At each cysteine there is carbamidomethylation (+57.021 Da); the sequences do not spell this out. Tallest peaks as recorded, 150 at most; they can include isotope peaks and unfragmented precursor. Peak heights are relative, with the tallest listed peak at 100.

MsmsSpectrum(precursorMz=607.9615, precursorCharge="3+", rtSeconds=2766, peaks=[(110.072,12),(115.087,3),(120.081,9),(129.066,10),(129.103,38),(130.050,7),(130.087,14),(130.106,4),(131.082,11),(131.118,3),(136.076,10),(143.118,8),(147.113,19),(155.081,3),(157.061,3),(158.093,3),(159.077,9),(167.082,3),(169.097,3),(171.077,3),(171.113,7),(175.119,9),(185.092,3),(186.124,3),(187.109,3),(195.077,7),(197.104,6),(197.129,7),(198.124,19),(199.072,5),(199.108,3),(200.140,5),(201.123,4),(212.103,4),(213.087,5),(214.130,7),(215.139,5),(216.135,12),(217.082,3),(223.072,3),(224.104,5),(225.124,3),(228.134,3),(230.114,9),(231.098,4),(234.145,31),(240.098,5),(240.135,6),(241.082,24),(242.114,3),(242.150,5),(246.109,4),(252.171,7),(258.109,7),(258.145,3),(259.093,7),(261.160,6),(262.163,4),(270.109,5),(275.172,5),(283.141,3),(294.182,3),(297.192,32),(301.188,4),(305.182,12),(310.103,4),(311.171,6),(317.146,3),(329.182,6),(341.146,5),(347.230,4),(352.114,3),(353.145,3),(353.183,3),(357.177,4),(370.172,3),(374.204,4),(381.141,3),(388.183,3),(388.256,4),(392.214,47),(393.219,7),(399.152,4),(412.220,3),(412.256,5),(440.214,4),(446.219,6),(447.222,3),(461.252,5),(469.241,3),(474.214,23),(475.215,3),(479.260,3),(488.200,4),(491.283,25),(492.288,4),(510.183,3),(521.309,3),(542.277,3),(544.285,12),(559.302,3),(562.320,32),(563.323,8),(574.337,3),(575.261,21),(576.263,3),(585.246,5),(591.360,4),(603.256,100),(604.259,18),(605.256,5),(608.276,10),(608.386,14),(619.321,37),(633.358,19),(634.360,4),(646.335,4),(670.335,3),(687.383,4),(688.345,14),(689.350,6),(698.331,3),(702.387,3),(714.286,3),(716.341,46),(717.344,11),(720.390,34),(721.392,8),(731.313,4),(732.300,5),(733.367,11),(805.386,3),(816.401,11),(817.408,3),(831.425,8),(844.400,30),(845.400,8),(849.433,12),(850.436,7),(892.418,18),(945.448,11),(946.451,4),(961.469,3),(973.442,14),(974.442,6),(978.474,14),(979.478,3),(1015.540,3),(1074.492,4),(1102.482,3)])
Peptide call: GRMEELQEESAAVSASK, probability 0.99
Theoretical neutral mass: 1820.8574 Da; Error: +2.9 ppm; Cleavages seen: 14 of 16; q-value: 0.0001; Source protein: Coiled-coil domain containing 170 (Ccdc170, D3YXL0); Location: 106-122; Taxon: Mus musculus
Assignments: y1-H2O at 129.103, y1-NH3 at 130.087, y1-H2O M+1 at 130.106, int(SA-CO) at 131.082, int(AV-CO) at 143.118, y1 at 147.113, int(SA) at 159.077, int(VS-H2O) at 169.097, int(AV) at 171.113, int(VS) at 187.109, b2-NH3 at 197.104, int(ES-H2O) at 199.072, int(SAA-H2O) at 212.103, b2 at 214.130, y2-H2O at 216.135, int(ES) at 217.082, int(SAA) at 230.114, int(EE-CO) at 231.098, y2 at 234.145, int(QE-H2O) at 240.098, int(AVS-H2O) at 240.135, int(EE-H2O) at 241.082, int(LQ) at 242.150, int(SAS) at 246.109, int(QE) at 258.109, int(AVS) at 258.145, int(EE) at 259.093, y3 at 305.182, int(SAAV) at 329.182, y4-H2O at 374.204, y4 at 392.214, y4 M+1 at 393.219, a4 at 446.219, a4 M+1 at 447.222, b4 at 474.214, b4 M+1 at 475.215, y5 at 491.283, y5 M+1 at 492.288, y6 at 562.320, y6 M+1 at 563.323, a5 at 575.261, a5 M+1 at 576.263, b5-H2O at 585.246, b5 at 603.256, b5 M+1 at 604.259, y7 at 633.358, y7 M+1 at 634.360, a6 at 688.345, a6 M+1 at 689.350, b6-H2O at 698.331, b6 at 716.341, b6 M+1 at 717.344, y8 at 720.390, y8 M+1 at 721.392, a7 at 816.401, a7 M+1 at 817.408, y9-H2O at 831.425, b7 at 844.400, b7 M+1 at 845.400, y9 at 849.433, y9 M+1 at 850.436, a8 at 945.448, a8 M+1 at 946.451, b8 at 973.442, b8 M+1 at 974.442, y10 at 978.474, y10 M+1 at 979.478, a9 at 1074.492, b9 at 1102.482

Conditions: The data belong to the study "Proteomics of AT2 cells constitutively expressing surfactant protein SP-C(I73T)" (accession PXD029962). This one is from Mus musculus. Peptides were produced with trypsin as the protease. MS/MS on Q Exactive HF, fragmentation by HCD.